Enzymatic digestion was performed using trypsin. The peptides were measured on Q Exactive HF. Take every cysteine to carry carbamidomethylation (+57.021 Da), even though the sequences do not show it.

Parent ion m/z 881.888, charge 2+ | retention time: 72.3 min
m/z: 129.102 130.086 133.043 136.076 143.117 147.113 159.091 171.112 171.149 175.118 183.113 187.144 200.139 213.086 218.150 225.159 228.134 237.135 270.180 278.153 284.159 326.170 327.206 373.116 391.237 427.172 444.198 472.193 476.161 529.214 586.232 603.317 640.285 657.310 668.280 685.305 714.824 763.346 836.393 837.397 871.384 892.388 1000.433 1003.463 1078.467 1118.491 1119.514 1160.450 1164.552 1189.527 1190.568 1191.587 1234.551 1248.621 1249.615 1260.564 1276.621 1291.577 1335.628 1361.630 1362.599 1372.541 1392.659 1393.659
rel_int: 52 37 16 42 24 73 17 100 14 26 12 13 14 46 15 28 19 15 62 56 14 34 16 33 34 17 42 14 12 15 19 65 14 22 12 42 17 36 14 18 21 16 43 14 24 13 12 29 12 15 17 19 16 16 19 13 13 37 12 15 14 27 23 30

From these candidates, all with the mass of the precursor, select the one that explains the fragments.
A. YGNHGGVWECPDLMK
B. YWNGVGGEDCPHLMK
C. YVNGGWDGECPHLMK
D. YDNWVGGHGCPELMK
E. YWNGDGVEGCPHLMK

YGNHGGVWECPDLMK, labeled A. Matches (b and y ions) = 18 for A, 4 for B, 4 for C, 4 for D and 4 for E.

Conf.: near certain, 99%
Matched peaks: y1+ (147.113); y2+ (278.153); y3+ (391.237); y5+ (603.317); y6+ (763.346); y7+ (892.388); y8+ (1078.467); y10+ (1234.551); y11+ (1291.577); y12++ (714.824); b4+ (472.193); b5+ (529.214); b6+ (586.232); b7+ (685.305); b8+ (871.384); b9+ (1000.433); b10+ (1160.450); b12+ (1372.541); y1-H2O+ (129.102); y1-NH3+ (130.086); b7-NH3+ (668.280); a4+ (444.198); a7+ (657.310); int PD (213.086); int PDL (326.170); int CPD (373.116); int WEC (476.161); Imm-C(cam) (133.043); Imm-Y (136.076); Imm-W (159.091)